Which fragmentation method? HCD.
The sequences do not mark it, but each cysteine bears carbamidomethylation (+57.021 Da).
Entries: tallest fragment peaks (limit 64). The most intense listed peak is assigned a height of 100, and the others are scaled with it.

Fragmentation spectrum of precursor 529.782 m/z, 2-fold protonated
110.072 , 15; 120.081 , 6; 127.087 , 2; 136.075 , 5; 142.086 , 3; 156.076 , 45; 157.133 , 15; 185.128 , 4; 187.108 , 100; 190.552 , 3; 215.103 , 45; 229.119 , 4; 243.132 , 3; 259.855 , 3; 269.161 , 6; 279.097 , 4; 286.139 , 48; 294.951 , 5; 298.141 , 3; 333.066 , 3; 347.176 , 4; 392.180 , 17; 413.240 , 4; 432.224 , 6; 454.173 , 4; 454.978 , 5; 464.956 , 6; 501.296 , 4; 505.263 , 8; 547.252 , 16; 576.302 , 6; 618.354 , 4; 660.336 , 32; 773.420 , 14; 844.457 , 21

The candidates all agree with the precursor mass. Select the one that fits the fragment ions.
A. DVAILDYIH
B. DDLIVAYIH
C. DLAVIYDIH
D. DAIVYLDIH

A fits best.

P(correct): 90%
Ions assigned: H immonium 110.072 | Y immonium 136.075 | y1 156.076 | int AI-CO 157.133 | int AI 185.128 | a2 187.108 | b2 215.103 | int LD 229.119 | y2 269.161 | int DY 279.097 | b3 286.139 | int LDY 392.180 | int AILD 413.240 | y3 432.224 | int ILDY 505.263 | y4 547.252 | y5 660.336 | y6 773.420 | y7 844.457